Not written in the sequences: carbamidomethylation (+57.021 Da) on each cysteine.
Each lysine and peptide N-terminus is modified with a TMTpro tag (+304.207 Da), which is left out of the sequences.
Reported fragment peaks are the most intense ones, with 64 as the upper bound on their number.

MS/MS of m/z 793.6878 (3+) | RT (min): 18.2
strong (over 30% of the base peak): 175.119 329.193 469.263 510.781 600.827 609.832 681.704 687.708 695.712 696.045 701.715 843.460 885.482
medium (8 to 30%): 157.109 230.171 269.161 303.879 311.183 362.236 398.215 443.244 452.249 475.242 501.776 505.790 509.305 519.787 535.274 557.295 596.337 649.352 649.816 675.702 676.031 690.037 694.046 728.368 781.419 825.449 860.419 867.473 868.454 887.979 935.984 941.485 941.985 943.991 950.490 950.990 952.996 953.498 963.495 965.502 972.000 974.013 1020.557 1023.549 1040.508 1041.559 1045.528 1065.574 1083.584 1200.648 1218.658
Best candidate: GFSGQRT[+79.9663]PT[+79.9663]PPRHS[+79.9663]PGR
Confidence: 98%
PTMs: phosphorylation on T7, phosphorylation on T9 and phosphorylation on S14
Calculated mass: 2378.0408 Da
Intensity explained: 29%
Cleavages seen: 7 of 16
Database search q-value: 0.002
Protein match: Rootletin (Crocc, Q8CJ40)
Protein positions: 488-504
Marked peaks: 157.109 -> y(1)-H2O | 175.119 -> y(1) | 311.183 -> y(3)-H2O | 329.193 -> y(3) | 362.236 -> b(1) | 398.215 -> y(4)-H3PO4 | 443.244 -> y(8)-H3PO4^2 | 469.263 -> b(6)^2 | 509.305 -> b(2) | 510.781 -> b(7)-H3PO4^2 | 535.274 -> y(5)-H3PO4 | 596.337 -> b(3) | 649.816 -> b(9)-H3PO4^2 | 781.419 -> b(5) | 885.482 -> y(8)-H3PO4 | 1020.557 -> b(7)-H3PO4

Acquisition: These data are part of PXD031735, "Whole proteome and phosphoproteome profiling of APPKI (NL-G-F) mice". Sample from Mus musculus. Sample conditions: material: brain. The protease used was trypsin. Spectra were acquired by HCD fragmentation; the instrument was Q Exactive HF.